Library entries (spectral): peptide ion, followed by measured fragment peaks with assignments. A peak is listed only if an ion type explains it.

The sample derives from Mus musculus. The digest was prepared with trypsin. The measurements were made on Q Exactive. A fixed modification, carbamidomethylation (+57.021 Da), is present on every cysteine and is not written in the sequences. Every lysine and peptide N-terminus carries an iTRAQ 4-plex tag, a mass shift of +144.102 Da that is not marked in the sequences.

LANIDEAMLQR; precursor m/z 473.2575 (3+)
102.055 13 imm E
104.053 10 imm M
145.108 46 intact tag
158.092 9 y1-NH3
175.119 58 y1
245.077 10 int DE
258.194 15 b1
286.151 18 y2-NH3
303.177 24 y2
329.230 12 b2
415.279 12 a3
416.261 53 y3
443.274 100 b3
528.364 13 a4
547.302 52 y4
556.359 29 b4
618.340 40 y5
671.386 42 b5
729.369 13 y6-H2O
747.383 29 y6
800.430 21 b6
862.408 10 y7
Certainty: confident

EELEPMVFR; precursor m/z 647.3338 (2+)
120.081 21 imm F
145.108 47 intact tag
175.119 74 y1
246.157 24 a1
274.152 32 b1
328.168 17 int PMV
403.195 41 b2
645.322 52 b4
649.348 100 y5
778.391 19 y6
891.475 36 y7
1020.518 43 y8
Certainty: confident